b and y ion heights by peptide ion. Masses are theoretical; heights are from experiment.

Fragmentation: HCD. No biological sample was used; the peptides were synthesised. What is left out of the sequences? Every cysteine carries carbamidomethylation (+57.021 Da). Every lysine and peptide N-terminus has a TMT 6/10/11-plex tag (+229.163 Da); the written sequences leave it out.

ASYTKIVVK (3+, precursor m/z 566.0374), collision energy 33
(611.384, 999) b7^2
(561.850, 989) b6^2
(505.308, 669) b5^2
(574.413, 619) y3
(376.276, 569) y1
(698.452, 569) y8^2
(475.344, 559) y2
(660.918, 450) b8^2
(301.207, 380) b1
(573.405, 290) y6^2
(687.497, 250) y4
(522.881, 230) y5^2
(388.239, 170) b2
(654.936, 170) y7^2
(652.350, 70) b4

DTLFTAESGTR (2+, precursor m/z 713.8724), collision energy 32
(420.220, 999) y4
(1007.525, 749) b7
(1082.548, 719) y10
(345.197, 609) b1
(706.397, 529) b4
(175.119, 509) y1
(559.329, 400) b3
(868.416, 400) y8
(878.482, 370) b6
(446.245, 360) b2
(807.445, 330) b5
(981.500, 300) y9
(721.348, 280) y7
(1094.557, 180) b8
(1252.626, 180) b10
(1151.578, 140) b9
(620.300, 130) y6
(549.263, 80) y5
(333.188, 50) y3
(276.167, 30) y2

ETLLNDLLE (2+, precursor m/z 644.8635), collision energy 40
(915.498, 999) b6
(573.345, 669) b3
(686.429, 400) b4
(460.260, 210) b2
(261.145, 150) y2
(148.060, 130) y1
(359.213, 110) b1
(800.472, 110) b5
(1028.583, 70) b7

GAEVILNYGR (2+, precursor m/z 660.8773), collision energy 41
(586.340, 999) b4
(487.271, 799) b3
(699.424, 599) b5
(175.119, 380) y1
(287.192, 160) b1
(812.508, 160) b6
(358.229, 140) b2
(834.483, 140) y7
(395.204, 120) y3
(622.331, 110) y5
(232.140, 100) y2
(926.551, 100) b7
(509.247, 90) y4
(735.415, 90) y6
(963.526, 40) y8
(1034.563, 40) y9

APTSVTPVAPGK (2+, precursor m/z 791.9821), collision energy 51
(301.207, 999) b1
(530.350, 729) y3
(586.340, 470) b4
(376.276, 330) y1
(601.387, 220) y4
(433.297, 200) y2
(499.308, 200) b3
(685.408, 130) b5
(398.260, 90) b2
(786.456, 70) b6
(797.508, 30) y6
(700.456, 20) y5

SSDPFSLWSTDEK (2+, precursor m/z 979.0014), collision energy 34
(519.261, 999) b3
(505.318, 280) y2
(1438.742, 140) y10
(808.425, 120) y5
(376.276, 110) y1
(994.504, 110) y6
(963.498, 70) b7
(317.202, 50) b1
(620.345, 50) y3
(721.393, 50) y4
(763.382, 50) b5
(850.414, 50) b6
(404.234, 40) b2
(1107.588, 30) y7
(1149.578, 30) b8
(1194.620, 30) y8
(1452.684, 30) b11
(616.314, 20) b4
(1236.610, 10) b9

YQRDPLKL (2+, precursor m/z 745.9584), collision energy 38
(699.497, 999) y4
(792.420, 799) b4
(680.411, 240) b7^2
(489.360, 180) y2
(677.393, 170) b3
(393.234, 120) b1
(521.292, 90) b2
(814.524, 90) y5
(396.714, 30) b4^2
(485.816, 30) y6^2
(549.845, 30) y7^2
(602.444, 30) y3
(1002.557, 30) b6
(1098.683, 10) y7

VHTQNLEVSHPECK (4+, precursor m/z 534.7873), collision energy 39
(762.402, 999) y4
(381.704, 799) y4^2
(536.306, 739) y2
(405.227, 609) b5^2
(466.298, 579) b2
(329.239, 470) b1
(526.290, 390) b7^2
(665.349, 390) y3
(376.276, 310) y1
(233.652, 270) b2^2
(348.206, 270) b4^2
(461.769, 260) b6^2
(284.176, 190) b3^2
(543.284, 170) y7^2
(567.345, 170) b3
(607.805, 170) y8^2
(450.234, 140) y5^2
(664.348, 130) y9^2
(493.750, 100) y6^2
(721.369, 100) y10^2
(575.825, 60) b8^2
(695.404, 60) b4
(986.493, 60) y6
(809.447, 50) b5
(1051.573, 40) b7
(268.657, 30) y2^2
(619.341, 30) b9^2
(899.461, 30) y5
(922.531, 20) b6
(1150.642, 20) b8
(1237.674, 20) b9
(333.178, 10) y3^2
(687.870, 10) b10^2
(1085.561, 10) y7

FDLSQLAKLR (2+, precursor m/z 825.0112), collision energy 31
(492.266, 999) b2
(579.382, 819) y8^2
(1157.757, 809) y8
(175.119, 400) y1
(1272.784, 360) y9
(1044.673, 350) y7
(1474.903, 300) b9
(377.239, 290) b1
(605.350, 210) b3
(737.955, 190) b9^2
(716.498, 170) y4
(820.440, 160) b5
(829.582, 140) y5
(933.524, 140) b6
(957.641, 140) y6
(1361.819, 130) b8
(636.896, 120) y9^2
(692.382, 120) b4
(1004.561, 100) b7
(288.203, 70) y2
(681.413, 70) b8^2
(645.461, 60) y3
(522.840, 30) y7^2

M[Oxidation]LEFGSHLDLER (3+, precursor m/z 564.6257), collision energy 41
(645.357, 999) y5
(175.119, 829) y1
(417.246, 819) y3
(532.273, 779) y4
(391.711, 340) y6^2
(619.332, 280) b3
(782.416, 250) y6
(377.206, 230) b1
(490.290, 210) b2
(926.469, 180) y8
(869.448, 140) y7
(910.454, 140) b6
(823.422, 110) b5
(1073.537, 110) y9
(435.227, 90) y7^2
(537.272, 70) y9^2
(304.162, 50) y2
(463.738, 50) y8^2
(766.401, 50) b4
(1202.580, 30) y10

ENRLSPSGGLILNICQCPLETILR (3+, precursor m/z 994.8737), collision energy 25
(677.388, 999) b11^2
(733.930, 999) b12^2
(790.952, 999) b13^2
(847.494, 999) b14^2
(1289.634, 999) y10
(841.514, 500) y7
(1071.553, 500) b17^2

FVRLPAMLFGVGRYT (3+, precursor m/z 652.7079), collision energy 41
(681.402, 999) b10^2
(316.708, 913) b3^2
(652.341, 741) y6
(799.410, 634) y7
(522.815, 537) b7^2
(579.357, 483) b8^2
(1211.624, 322) y11
(377.239, 311) b1
(652.891, 311) b9^2
(912.494, 311) y8
(476.307, 290) b2
(730.936, 247) b11^2
(759.447, 236) b12^2
(283.129, 226) y2
(457.295, 215) b6^2
(1043.534, 193) y9
(496.251, 150) y4
(1114.571, 118) y10
(373.250, 107) b4^2
(595.320, 107) y5
(1157.707, 97) b8
(120.066, 86) y1
(1361.797, 64) b10
(421.776, 54) b5^2